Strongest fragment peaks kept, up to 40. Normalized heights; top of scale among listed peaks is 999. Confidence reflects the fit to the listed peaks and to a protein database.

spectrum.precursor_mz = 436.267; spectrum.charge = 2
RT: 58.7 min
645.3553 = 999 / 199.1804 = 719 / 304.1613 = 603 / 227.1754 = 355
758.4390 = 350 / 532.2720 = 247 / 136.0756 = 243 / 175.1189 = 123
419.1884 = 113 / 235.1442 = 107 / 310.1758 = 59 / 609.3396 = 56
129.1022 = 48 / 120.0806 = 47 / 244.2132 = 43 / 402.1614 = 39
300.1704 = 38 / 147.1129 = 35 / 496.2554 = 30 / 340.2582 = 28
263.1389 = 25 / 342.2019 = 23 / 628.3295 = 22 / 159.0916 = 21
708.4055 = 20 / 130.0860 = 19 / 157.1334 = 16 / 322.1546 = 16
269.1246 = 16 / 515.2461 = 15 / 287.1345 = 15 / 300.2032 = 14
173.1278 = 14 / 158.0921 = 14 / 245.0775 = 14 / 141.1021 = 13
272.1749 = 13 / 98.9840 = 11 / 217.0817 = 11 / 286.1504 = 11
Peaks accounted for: 175.1189 is y1+; 304.1613 is y2+; 419.1884 is y3+; 532.2720 is y4+; 645.3553 is y5+; 758.4390 is y6+; 227.1754 is b2+; 340.2582 is b3+; 158.0921 is y1-NH3+; 286.1504 is y2-H2O+; 287.1345 is y2-NH3+; 402.1614 is y3-NH3+; 515.2461 is y4-NH3+; 628.3295 is y5-NH3+; 199.1804 is a2+; 217.0817 is int DE-CO; 245.0775 is int DE; 342.2019 is int LLD
Plausible peptides:
- ILLLDER, 0.99
Modifications: none; Cleavages seen: 6 of 6; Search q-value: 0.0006; Protein match: Rap-GAP domain-containing protein (EHI_138990, B1N3Q0); Position in protein: 278-284; Species: Entamoeba histolytica; Measured neutral mass: 870.519 Da; Residues the ladder does not order: none

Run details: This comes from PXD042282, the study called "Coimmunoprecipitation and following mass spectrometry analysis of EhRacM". This one is from Entamoeba histolytica HM-1:IMSS. Experimental condition: strain: HM-1:IMSS; material: trophozoites; genotype: empty vector (pEhEx-HA mock); treatment: DSP crosslinking; medium: BIS medium; extract: anti-HA co-immunoprecipitation eluate. Peptides were generated by digestion with trypsin. Run on Orbitrap Fusion Lumos.